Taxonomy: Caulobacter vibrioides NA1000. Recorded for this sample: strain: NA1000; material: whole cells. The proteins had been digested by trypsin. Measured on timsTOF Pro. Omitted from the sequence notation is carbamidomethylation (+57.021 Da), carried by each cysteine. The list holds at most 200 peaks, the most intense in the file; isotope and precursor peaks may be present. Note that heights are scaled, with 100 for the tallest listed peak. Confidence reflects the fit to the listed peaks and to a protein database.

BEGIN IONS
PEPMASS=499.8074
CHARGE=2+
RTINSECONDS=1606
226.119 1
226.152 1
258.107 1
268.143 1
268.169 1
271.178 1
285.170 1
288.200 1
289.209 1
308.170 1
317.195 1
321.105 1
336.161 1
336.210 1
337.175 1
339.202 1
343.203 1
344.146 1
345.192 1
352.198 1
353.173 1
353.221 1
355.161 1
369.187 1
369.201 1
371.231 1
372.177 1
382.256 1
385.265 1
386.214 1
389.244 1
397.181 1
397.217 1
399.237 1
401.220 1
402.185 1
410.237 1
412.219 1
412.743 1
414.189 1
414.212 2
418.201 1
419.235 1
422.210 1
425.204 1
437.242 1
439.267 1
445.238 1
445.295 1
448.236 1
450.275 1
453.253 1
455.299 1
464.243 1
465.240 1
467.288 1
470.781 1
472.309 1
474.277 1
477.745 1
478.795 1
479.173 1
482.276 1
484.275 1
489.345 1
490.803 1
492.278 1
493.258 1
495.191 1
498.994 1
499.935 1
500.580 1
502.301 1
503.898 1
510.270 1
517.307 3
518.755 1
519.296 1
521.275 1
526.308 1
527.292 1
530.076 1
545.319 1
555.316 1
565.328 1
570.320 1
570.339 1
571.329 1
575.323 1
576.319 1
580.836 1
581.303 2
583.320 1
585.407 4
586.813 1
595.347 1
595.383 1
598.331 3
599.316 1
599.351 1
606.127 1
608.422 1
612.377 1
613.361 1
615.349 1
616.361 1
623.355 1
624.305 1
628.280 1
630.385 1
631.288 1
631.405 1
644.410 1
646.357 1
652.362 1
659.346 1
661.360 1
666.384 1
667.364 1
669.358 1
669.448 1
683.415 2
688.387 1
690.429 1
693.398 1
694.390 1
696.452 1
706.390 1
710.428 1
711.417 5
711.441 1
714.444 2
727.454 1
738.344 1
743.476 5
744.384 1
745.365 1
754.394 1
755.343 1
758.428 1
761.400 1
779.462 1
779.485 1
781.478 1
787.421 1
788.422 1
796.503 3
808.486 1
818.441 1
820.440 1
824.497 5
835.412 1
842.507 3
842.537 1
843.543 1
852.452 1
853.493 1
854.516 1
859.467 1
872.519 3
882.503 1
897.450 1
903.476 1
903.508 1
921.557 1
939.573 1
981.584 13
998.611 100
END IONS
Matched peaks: 288.200 y2 | 585.407 y5 | 714.444 y6 | 842.507 y7 | 285.170 b2 | 414.212 b3 | 527.292 b4 | 598.331 b5 | 711.417 b6 | 824.497 b7 | 271.178 y2-NH3 | 455.299 y4-NH3 | 268.143 b2-NH3 | 397.181 b3-NH3 | 510.270 b4-NH3 | 581.303 b5-NH3 | 693.398 b6-H2O | 694.390 b6-NH3 | 386.214 a3 | 570.339 a5 | 683.415 a6 | 796.503 a7 | 490.803 p-H2O²⁺ | 998.611 p
Best match: RQEIALLR - very strong, 99%
Mods: none; Chemical formula: C43H79N15O12; Precursor error: -3.0 ppm; Intensity explained: 67%; Bonds covered: 7 of 7; Protein's organism: Caulobacter vibrioides; Measured neutral mass: 997.600 Da; Residues the ladder does not order: none